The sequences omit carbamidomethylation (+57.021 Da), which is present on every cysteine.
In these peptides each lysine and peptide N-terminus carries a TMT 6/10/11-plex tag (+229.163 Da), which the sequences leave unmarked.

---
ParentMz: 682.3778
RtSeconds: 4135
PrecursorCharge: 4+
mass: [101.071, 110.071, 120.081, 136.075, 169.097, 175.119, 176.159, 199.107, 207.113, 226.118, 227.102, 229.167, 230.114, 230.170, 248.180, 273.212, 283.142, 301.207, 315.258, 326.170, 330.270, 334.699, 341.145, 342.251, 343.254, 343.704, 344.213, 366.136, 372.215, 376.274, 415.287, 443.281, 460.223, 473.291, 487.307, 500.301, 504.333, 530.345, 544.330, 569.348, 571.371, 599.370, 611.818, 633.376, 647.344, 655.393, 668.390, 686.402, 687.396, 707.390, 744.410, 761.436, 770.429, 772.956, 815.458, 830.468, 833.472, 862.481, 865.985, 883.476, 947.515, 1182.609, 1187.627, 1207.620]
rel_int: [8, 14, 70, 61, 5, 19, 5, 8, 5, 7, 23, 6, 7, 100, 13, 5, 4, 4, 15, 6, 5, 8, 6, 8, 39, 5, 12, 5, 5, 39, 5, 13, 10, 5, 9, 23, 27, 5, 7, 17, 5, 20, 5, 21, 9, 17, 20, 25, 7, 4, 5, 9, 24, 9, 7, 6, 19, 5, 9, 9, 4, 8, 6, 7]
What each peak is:
| m/z | ion |
|---|---|
| 376.27 | y1 |
| 504.33 | y2 |
| 633.38 | y3 |
| 761.44 | y4 |
| 862.48 | y5 |
| 772.96 | y9^2 |
| 830.47 | y10^2 |
| 865.99 | y11^2 |
| 947.52 | y12^2 |
| 344.21 | b1 |
| 443.28 | b2 |
| 500.30 | b3 |
| 599.37 | b4 |
| 686.40 | b5 |
| 833.47 | b6 |
| 770.43 | b10^2 |
| 883.48 | b12^2 |
| 487.31 | y2-NH3 |
| 744.41 | y4-NH3 |
| 372.22 | y4-H2O^2 |
| 668.39 | b5-H2O |
| 815.46 | b6-H2O |
| 415.29 | a2 |
| 571.37 | a4 |
| 199.11 | internal PE-CO |
| 227.10 | internal PE |
| 230.11 | internal TQ |
| 326.17 | internal PEV |
| 473.29 | internal DK |
| 544.33 | internal ADK |
| 707.39 | internal YADK |
| 101.07 | Q immonium |
| 120.08 | F immonium |
| 136.08 | Y immonium |
| 230.17 | intact tag |
Best match: NVGVSFYADKPEVTQEQK [high, 99%]
Mass error: -2.7 ppm
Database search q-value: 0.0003
Observed mass: 2725.482 Da
Residues the ladder does not order: P11-E12

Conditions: The origin of the sample is Bos taurus. Recorded for this sample: strain: Holstein; material: blood plasma. The enzyme used for digestion was trypsin. Which instrument? Q Exactive Plus.